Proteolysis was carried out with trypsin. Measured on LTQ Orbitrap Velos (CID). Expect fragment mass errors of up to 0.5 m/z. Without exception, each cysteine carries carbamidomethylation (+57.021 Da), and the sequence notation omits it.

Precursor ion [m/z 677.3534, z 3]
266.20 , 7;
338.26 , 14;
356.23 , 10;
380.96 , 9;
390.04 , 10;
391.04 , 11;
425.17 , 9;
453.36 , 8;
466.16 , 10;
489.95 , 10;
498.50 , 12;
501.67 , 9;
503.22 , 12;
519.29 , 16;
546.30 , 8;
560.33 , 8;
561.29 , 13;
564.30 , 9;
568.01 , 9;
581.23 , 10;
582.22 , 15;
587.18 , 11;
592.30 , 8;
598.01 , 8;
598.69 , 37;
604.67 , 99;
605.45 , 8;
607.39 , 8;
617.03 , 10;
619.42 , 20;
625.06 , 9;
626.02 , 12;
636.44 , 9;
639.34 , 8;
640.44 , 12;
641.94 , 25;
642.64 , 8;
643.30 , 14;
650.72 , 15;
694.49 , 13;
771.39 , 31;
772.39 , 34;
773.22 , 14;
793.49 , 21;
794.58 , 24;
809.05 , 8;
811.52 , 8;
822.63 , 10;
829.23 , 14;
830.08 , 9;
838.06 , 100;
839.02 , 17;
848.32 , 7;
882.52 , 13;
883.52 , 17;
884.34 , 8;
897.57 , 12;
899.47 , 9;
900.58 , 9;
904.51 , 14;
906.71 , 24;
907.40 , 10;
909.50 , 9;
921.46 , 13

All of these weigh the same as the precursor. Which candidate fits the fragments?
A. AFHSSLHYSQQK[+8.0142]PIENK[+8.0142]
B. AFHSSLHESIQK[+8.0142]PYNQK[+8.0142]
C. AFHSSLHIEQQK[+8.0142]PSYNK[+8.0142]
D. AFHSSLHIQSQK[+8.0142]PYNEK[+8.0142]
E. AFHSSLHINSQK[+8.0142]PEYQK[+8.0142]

AFHSSLHESIQK[+8.0142]PYNQK[+8.0142], listed as B.

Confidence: 99%
Marked peaks: b_3 at 356.23, b_4-H2O at 425.17, b_10-H2O++ at 546.30, y_4 at 560.33, y_9++ at 561.29, y_15+++ at 604.67, b_11++ at 619.42, y_10++ at 626.02, y_5-H2O at 639.34, b_6 at 643.30, y_11++ at 694.49, y_6 at 793.49, y_13++ at 794.58, y_14++ at 838.06, y_7-NH3 at 904.51, y_15++ at 906.71, b_8 at 909.50, y_7 at 921.46